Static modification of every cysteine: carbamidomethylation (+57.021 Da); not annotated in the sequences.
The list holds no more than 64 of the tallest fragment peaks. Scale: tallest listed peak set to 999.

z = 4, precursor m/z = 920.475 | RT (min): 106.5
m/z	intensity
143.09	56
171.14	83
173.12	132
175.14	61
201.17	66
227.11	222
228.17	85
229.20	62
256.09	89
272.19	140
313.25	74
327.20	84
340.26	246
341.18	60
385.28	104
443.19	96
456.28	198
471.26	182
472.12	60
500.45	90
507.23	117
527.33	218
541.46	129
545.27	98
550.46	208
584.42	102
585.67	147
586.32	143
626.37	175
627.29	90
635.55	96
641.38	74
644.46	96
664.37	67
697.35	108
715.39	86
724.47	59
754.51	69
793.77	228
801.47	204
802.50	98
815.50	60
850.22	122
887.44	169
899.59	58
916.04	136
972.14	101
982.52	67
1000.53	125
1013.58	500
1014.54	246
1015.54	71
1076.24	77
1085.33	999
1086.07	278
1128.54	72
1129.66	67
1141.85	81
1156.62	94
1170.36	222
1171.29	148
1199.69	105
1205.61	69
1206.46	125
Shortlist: {"TATAEAVAGDIVAVAGIPEIMIGDTLADPDHAHALPR": "confident"}
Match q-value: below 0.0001
Taxon: Mycolicibacterium smegmatis
Neutral mass: 3677.871 Da
Order not fixed by the main ion series: T1-A2, T3-A6, G9-D10, A13-V14, P18-E19, I20-M21, I22-L26, P29-D30, A32-H33
Peak assignments: 173.12 b2 | 175.14 y1 | 256.09 b3-H2O | 272.19 y2 | 327.20 b4-H2O | 385.28 y3 | 456.28 y4 | 527.33 b6-H2O | 545.27 b6 | 550.46 b12 2+ | 626.37 b7-H2O | 627.29 b7-H2O M+1 | 635.55 b14 2+ | 644.46 b7 | 664.37 y6 | 697.35 b8-H2O | 715.39 b8 | 754.51 b9-H2O | 801.47 y7 | 802.50 y7 M+1 | 850.22 y16 2+ | 887.44 b10 | 899.59 y8-NH3 | 972.14 y18 2+ | 1000.53 b11 | 1013.58 y9 | 1014.54 y9 M+1 | 1085.33 y20 2+ | 1128.54 y10 | 1141.85 y21 2+ | 1170.36 y22 2+ | 1199.69 y11 | 1205.61 y23 2+

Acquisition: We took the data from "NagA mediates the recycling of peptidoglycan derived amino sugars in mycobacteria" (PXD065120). Species: Mycolicibacterium smegmatis. Conditions of this sample: material: whole cells; medium: Middlebrook 7H9; time: mid-exponential phase (OD600 0.8); genotype: wild type. The protease here was trypsin. The peptides were measured on Orbitrap Fusion. The fragment scans are low resolution (about ±0.5 m/z).